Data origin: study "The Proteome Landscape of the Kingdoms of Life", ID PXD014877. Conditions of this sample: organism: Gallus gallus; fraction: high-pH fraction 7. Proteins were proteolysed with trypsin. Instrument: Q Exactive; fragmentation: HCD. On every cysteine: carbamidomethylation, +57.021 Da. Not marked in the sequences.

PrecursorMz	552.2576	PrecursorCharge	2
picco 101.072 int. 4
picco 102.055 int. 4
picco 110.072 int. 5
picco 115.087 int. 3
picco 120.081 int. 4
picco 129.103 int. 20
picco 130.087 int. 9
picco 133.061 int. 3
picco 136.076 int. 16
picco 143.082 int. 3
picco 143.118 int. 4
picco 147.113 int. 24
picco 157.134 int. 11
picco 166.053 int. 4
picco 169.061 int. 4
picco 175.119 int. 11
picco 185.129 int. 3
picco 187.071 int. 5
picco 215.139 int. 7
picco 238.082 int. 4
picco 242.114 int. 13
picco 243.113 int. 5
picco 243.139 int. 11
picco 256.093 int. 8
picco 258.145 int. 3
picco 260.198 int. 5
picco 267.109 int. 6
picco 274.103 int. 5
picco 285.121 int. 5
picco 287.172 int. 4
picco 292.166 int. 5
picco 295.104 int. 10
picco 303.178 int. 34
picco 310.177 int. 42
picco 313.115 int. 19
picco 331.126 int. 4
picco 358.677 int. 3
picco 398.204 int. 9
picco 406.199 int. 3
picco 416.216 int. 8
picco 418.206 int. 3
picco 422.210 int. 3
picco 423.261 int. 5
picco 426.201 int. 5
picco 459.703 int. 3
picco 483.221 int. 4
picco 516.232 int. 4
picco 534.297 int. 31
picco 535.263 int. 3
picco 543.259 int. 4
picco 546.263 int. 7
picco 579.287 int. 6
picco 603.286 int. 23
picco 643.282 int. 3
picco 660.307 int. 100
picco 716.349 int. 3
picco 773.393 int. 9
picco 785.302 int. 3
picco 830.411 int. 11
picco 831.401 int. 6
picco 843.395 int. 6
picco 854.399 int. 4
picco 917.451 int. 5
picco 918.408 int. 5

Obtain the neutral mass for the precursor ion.
1102.501 Da, found by subtracting 1.00728 from the m/z and multiplying the difference by 2.

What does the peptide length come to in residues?
12 residues long.

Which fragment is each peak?
y7 660.307 | y2 303.178 | y6 603.286 | b4-18 313.115 | y9 830.411 | y1 175.119 | y8 773.393 | b3-18 256.093 | y5 546.263 | b3 274.103 | y10 917.451 | b2 187.071 | b5-18 426.201 | a1 102.055 | b4 331.126 | imm Q 101.072 | prec-18^2 543.259 | b2-18 169.061 | b6-18 483.221 | y7-17 643.282 | y3 418.206 | internal-SGL 258.145

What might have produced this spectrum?
1. EGSGLGGGADQR (near certain)

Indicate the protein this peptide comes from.
Diphthine methyltransferase (DPH7, A0A1D5P6U5, Gallus gallus), residues 428 to 439.

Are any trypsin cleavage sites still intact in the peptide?
Missed cleavages: none.

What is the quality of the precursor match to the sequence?
Error in ppm: +0.3 (calculated m/z 552.2574).

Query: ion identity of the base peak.
Peak m/z 660.307 -> y7: the last 7 residues (GGGADQR), charge 1+.